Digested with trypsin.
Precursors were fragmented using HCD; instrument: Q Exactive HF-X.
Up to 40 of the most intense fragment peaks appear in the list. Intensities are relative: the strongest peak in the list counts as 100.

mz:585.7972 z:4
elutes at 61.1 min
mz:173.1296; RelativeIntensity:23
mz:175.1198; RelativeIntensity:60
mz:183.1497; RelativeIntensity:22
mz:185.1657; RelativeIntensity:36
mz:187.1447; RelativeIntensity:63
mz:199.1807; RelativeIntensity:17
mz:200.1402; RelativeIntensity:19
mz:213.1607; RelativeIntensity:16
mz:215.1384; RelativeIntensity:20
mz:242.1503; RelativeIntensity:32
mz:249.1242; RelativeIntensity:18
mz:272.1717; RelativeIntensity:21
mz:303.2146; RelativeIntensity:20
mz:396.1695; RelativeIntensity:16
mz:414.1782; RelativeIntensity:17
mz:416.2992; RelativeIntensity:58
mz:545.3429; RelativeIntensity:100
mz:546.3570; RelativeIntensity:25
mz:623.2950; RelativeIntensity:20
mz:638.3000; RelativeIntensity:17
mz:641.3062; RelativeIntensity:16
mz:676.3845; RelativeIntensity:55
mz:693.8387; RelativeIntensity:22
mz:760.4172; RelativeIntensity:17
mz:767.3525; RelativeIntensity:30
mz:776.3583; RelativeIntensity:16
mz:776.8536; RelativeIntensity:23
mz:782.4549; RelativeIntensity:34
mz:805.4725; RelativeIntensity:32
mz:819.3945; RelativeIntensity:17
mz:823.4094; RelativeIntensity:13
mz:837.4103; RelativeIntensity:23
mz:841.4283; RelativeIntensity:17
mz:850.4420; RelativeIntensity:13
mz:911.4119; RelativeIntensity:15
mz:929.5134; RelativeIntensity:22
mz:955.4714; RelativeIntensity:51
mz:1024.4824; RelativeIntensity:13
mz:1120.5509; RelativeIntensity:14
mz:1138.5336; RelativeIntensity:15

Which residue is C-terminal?
R (arginine).

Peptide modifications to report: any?
No modification to report.

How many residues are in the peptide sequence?
19 amino acid residues.

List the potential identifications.
EFHNILSIHEDTDLMELKR
Probability correct: 99%

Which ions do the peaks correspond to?
| m/z | ion |
|---|---|
| 175.12 | y1 |
| 303.21 | y2 |
| 416.30 | y3 |
| 545.34 | y4 |
| 676.38 | y5 |
| 693.84 | y11^2+ |
| 850.44 | y14^2+ |
| 414.18 | b3 |
| 641.31 | b5 |
| 841.43 | b7 |
| 776.36 | b13^2+ |
| 200.14 | y3-NH3^2+ |
| 396.17 | b3-H2O |
| 623.30 | b5-H2O |
| 823.41 | b7-H2O |
| 767.35 | b13-H2O^2+ |
| 249.12 | a2 |
| 776.85 | b13^2+ 13C |

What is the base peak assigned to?
m/z 545.3429 represents y4, namely the last 4 residues (ELKR), charge 1+.